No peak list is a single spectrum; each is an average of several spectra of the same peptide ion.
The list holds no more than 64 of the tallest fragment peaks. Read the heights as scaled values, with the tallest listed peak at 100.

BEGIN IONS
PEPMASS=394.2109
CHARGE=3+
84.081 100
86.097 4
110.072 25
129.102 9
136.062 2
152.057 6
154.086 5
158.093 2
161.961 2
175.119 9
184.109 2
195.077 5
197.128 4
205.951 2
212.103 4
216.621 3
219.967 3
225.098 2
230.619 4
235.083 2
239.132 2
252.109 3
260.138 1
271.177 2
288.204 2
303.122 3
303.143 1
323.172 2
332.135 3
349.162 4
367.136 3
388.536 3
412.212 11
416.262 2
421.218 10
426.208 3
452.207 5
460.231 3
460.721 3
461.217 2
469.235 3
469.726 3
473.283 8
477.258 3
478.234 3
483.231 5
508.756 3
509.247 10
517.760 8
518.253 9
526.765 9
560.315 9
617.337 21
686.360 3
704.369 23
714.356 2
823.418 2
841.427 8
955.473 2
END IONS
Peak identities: y1 = 175.119, y2 = 288.204, y3 = 416.262, y4 = 473.283, y5 = 560.315, y6 = 617.337, y7 = 704.369, y8 = 841.427, y8++ = 421.218, y9 = 955.473, y9++ = 478.234, y10++ = 526.765, b4 = 477.258, b4++ = 239.132, y1-NH3 = 158.093, y2-NH3 = 271.177, y7-H2O = 686.360, y8-H2O = 823.418, y8-H2O++ = 412.212, y9-H2O++ = 469.235, y9-NH3++ = 469.726, y10-H2O++ = 517.760, y10-NH3++ = 518.253, b3-NH3 = 323.172, b4-NH3 = 460.231, b4-NH3++ = 230.619, parent-NH3+++ = 388.536, PN-CO internal = 184.109, PN internal = 212.103, HS internal = 225.098, NH internal = 252.109, PNH internal = 349.162, imm. K-NH3 = 84.081, imm. L/I = 86.097, imm. H = 110.072
Interpretation: KPNHSGSGQIR, 99%
Modified residues: none | Monoisotopic mass: 1179.6109 Da | Matched intensity: 78% | Source protein: Ribosomal RNA small subunit methyltransferase D (rsmD, P0ADX9) | Residues: 3-13 | Protein's organism: Escherichia coli

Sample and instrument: The sample is from Escherichia coli. Fragmentation | HCD.